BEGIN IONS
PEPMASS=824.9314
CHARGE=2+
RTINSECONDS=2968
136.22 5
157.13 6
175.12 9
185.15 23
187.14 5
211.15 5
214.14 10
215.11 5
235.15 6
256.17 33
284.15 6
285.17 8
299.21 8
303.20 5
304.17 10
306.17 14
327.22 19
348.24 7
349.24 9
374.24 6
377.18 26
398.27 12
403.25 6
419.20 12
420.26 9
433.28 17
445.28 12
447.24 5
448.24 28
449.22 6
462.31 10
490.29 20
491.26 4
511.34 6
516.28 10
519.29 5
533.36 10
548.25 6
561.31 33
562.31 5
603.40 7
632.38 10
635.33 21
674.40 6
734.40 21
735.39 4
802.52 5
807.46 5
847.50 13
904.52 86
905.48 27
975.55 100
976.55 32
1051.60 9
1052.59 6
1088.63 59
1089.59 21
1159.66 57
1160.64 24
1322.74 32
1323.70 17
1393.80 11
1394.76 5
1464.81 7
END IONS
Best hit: IAAAYAIAGLVSDEER
Confidence: 99%
Formula: C72H117N19O25
Monoisotopic mass: 1647.8468 Da
Bonds covered: 14 of 15
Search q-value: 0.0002
Protein match: Malic protein NAD-binding (Ccel_0138, B8I4H2)
Protein's organism: Ruminiclostridium cellulolyticum
Neutral mass: 1647.848 Da
Residues whose order the peaks leave open: I1-A2
Annotated peaks: immonium Y (136.22), y1 (175.12), b2 (185.15), b3 (256.17), a4 (299.21), y2 (304.17), b4 (327.22), y3 (433.28), a5 (462.31), b5 (490.29), b5 iso1 (491.26), a6 (533.36), y4 (548.25), b6 (561.31), b6 iso1 (562.31), y5 (635.33), b7 (674.40), y6 (734.40), y6 iso1 (735.39), b9 (802.52), y7 (847.50), y8 (904.52), y8 iso1 (905.48), y9 (975.55), y9 iso1 (976.55), y10 (1088.63), y10 iso1 (1089.59), y11 (1159.66), y11 iso1 (1160.64), y12 (1322.74), y12 iso1 (1323.70), y13 (1393.80), y13 iso1 (1394.76), y14 (1464.81)

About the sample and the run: Conditions of this sample: organism: Ruminiclostridium cellulolyticum + Desulfovibrio vulgaris + Methanospirillum hungatei + Methanosaeta concilii; strain: H10 + Hildenborough + JF-1 + GP6; material: cells (quad-culture cell pellet); medium: modified VM medium with 10 g/L cellulose. Protease: trypsin. Mass spectrometer: LTQ Orbitrap Elite. Fragmentation method: HCD. Fragment tolerance: 0.5 m/z.